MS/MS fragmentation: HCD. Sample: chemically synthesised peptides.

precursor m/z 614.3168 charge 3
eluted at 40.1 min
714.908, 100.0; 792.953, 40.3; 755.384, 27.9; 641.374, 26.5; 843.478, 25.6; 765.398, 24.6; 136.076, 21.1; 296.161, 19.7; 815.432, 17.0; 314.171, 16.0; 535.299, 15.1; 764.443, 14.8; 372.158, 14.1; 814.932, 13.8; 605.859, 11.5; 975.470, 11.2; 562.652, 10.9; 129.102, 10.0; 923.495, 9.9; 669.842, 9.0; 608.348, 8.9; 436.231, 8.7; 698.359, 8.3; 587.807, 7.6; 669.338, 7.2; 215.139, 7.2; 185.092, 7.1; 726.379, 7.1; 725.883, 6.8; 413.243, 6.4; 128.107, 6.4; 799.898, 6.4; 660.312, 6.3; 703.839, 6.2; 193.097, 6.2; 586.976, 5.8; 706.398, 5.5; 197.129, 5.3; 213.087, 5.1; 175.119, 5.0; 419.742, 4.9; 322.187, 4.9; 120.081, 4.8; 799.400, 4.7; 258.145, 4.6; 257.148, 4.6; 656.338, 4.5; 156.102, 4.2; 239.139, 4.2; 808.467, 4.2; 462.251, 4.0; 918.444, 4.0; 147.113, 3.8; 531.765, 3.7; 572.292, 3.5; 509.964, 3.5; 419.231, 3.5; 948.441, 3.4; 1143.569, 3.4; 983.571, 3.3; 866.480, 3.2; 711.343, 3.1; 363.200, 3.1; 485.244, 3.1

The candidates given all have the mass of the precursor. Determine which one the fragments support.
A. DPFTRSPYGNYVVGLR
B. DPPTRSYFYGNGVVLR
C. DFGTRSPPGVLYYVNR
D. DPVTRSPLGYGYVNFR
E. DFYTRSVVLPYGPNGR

DPVTRSPLGYGYVNFR (D). Match counts for b and y ions: 3 for A, 3 for B, 1 for C, 16 for D and 1 for E.

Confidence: confident
What each peak is:
imm(F)	120.081
imm(Y)	136.076
y1	175.119
a2	185.092
b2	213.087
y2	322.187
y3	436.231
b9++	462.251
y4	535.299
b11++	572.292
b6	656.338
y5	698.359
y6	755.384
y13++	765.398
y14++	814.932
y14++ 13C	815.432
b8	866.480
y7	918.444
b9	923.495
y8	975.470